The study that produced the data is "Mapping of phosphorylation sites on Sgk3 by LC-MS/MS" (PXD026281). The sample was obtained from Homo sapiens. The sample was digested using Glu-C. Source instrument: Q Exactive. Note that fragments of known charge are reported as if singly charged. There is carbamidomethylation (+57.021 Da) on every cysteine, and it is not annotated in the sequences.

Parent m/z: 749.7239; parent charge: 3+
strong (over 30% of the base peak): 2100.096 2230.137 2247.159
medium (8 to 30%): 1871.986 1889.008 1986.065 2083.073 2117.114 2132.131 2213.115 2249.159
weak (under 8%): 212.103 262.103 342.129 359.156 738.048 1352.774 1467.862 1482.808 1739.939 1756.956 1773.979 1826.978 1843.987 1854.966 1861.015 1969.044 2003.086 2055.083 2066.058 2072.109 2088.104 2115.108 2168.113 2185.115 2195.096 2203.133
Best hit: DGGIIRRTKRKGEGYSNPNE (probable)
Modified residues: none
Theoretical neutral mass: 2246.1516 Da
Bond coverage: 5 of 19
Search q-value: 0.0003
Protein match: Peptidyl-prolyl cis-trans isomerase FKBP5 (FKBP5, Q13451)
Taxon: Homo sapiens
Order taken from the database: G2-E13, G14-N17
Annotation:
- 262.103: y2
- 342.129: y3-NH3
- 359.156: y3
- 1467.862: b13
- 1756.956: b16-H2O
- 1861.015: a17
- 1871.986: b17-NH3
- 1889.008: b17
- 1969.044: b18-NH3
- 1986.065: b18
- 2072.109: a19
- 2083.073: b19-NH3
- 2100.096: b19
- 2115.108: y19-NH3
- 2132.131: y19
- 2247.159: precursor